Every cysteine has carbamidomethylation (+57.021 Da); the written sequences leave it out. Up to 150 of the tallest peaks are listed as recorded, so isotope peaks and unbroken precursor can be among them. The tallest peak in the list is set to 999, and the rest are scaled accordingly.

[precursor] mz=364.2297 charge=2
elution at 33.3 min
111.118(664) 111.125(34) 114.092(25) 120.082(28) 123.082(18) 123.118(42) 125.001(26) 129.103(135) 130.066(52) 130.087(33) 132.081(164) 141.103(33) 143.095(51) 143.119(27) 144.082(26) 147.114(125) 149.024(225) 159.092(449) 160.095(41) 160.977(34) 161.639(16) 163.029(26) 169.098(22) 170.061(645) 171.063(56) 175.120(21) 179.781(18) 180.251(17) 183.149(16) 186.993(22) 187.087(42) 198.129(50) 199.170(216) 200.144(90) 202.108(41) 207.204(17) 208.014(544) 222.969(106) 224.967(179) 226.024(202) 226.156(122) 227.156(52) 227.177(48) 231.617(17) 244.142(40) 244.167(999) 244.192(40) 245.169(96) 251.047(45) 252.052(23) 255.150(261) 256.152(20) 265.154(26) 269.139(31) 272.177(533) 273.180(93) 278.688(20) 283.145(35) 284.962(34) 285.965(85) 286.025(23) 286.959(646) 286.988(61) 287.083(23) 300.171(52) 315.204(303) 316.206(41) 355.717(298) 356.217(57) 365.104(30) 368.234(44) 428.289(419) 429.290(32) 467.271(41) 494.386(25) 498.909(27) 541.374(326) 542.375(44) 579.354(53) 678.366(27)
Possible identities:
- WIIAPK (99%)
Mods: none
Chemical formula: C37H58N8O7
Calculated mass: 726.4428 Da
Share of listed intensity explained: 43%
Backbone bonds with an ion: 5 of 5
Measured neutral mass: 726.445 Da
Labelled peaks:
129.103,y_1-H2O
130.087,y_1-NH3
147.114,y_1
159.092,imm(W)
160.095,imm(W) isotope
226.156,y_2-H2O
244.167,y_2
245.169,y_2 isotope
272.177,a_2
273.180,a_2 isotope
300.171,b_2
315.204,y_3
316.206,y_3 isotope
355.717,precursor-NH3 2+
356.217,precursor-NH3 2+ isotope
428.289,y_4
429.290,y_4 isotope
541.374,y_5
542.375,y_5 isotope

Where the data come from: Sample source (organism): Homo sapiens. These are HCD spectra.